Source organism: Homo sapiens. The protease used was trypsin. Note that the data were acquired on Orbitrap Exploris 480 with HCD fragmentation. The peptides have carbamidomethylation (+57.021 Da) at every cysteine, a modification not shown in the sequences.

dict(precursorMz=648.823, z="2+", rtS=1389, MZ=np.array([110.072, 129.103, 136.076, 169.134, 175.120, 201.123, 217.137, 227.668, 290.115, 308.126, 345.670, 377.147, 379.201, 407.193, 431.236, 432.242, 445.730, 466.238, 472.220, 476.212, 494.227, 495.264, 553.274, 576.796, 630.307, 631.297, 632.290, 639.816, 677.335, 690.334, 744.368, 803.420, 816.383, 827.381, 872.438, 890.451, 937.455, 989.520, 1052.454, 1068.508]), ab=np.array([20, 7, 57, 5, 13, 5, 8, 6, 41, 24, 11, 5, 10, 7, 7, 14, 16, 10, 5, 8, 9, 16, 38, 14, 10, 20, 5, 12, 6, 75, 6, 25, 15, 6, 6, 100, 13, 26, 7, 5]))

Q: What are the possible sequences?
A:
#1 GSYVSIHSSGFR	99%

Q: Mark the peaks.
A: y1+ +R = 175.12 | y4+ +SGF = 466.24 | y5+ +S = 553.27 | y6+ +H = 690.33 | y6++ = 345.67 | y7+ +I = 803.42 | y8+ +S = 890.45 | y8++ = 445.73 | y9+ +V = 989.52 | y9++ = 495.26 | y10++ +Y = 576.80 | b3+ +GSY = 308.13 | b4+ +V = 407.19 | b5+ +S = 494.23 | b7+ +IH = 744.37 | y8-H2O+ = 872.44 | b3-H2O+ = 290.12 | b5-H2O+ = 476.21 | a4+ = 379.20 | p-H2O++ = 639.82 | int(SI) = 201.12 | immonium H = 110.07 | immonium Y = 136.08

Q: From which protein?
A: ATP-dependent RNA helicase DDX39A (DDX39A, O00148), residues 36 to 47 (shared; other genes: 1).

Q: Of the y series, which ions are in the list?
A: y1, y4, y5, y6, y7, y8, y9 and y10.